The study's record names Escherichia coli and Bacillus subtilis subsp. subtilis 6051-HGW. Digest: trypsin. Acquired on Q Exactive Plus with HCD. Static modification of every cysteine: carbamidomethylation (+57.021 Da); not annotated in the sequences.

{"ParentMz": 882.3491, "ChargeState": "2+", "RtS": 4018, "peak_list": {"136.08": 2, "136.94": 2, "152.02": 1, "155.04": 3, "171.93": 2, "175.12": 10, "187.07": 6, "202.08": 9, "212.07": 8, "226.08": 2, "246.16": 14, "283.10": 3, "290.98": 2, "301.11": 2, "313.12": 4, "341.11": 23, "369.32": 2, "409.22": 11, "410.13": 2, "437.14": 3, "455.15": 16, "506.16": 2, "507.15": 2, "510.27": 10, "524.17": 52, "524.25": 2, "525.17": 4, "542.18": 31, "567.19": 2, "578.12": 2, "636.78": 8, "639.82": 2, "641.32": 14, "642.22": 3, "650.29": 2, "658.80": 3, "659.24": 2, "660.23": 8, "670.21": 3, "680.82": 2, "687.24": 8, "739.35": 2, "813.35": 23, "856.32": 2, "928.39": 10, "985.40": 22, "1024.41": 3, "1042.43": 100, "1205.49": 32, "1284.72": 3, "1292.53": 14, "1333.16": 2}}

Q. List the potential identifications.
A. GNGENSYGGN(+0.98)GDMTYAR
Confidence: near certain

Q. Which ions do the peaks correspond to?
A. 175.12: y1 | 246.16: y2 | 409.22: y3 | 510.27: y4 | 641.32: y5 | 813.35: y7 | 928.39: y8 | 985.40: y9 | 1042.43: y10 | 1205.49: y11 | 1292.53: y12 | 1024.41: y10-H2O | 155.04: b2-NH3 | 212.07: b3-NH3 | 341.11: b4-NH3 | 455.15: b5-NH3 | 542.18: b6-NH3 | 187.07: GE internal | 202.08: NS internal | 283.10: NGE-H2O internal | 301.11: NGE internal | 136.08: imm(Y)

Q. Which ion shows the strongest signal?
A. Identity of m/z 1042.43: y10 - the last 10 residues (GGNGDMTYAR), charge 1+.

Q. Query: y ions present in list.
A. y1, y2, y3, y4, y5, y7, y8, y9, y10, y11 and y12.

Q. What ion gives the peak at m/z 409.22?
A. It is y3 at m/z 409.22: the last 3 residues (YAR), charge 1+.

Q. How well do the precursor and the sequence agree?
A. -0.9 ppm, based on a calculated m/z of 882.3499.